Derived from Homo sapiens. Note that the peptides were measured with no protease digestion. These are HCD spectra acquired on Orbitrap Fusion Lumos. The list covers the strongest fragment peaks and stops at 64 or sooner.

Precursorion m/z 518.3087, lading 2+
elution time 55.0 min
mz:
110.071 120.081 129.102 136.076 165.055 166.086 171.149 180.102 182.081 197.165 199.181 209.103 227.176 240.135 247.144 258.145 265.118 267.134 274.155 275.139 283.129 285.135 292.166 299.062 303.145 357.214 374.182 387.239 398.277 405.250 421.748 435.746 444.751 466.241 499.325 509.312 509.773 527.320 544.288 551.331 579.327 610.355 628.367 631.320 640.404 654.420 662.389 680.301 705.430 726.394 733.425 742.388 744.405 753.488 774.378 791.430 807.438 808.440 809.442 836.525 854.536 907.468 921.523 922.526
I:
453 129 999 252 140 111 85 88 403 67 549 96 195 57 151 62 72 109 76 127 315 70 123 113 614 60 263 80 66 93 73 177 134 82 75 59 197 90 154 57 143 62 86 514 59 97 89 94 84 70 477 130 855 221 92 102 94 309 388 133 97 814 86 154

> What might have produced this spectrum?
IIEKGLVTY
Confidence in the match: 0.98

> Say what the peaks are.
136.076 [Imm-Y], 182.081 [y1], 199.181 [a2], 227.176 [b2], 265.118 [y2-H2O], 283.129 [y2], 398.277 [internal-KGLV], 654.420 [b6], 662.389 [y6-H2O], 753.488 [b7], 791.430 [y7-H2O], 809.442 [y7], 836.525 [b8-H2O], 854.536 [b8], 922.526 [y8]
Apparently also in the isolation window: KYLSGIAHF [z=2] - 166.086 [y1], 292.166 [b2], 303.145 [y2], 374.182 [y3], 405.250 [b3], 544.288 [y5], 631.320 [y6], 733.425 [b7], 744.405 [y7], 907.468 [y8]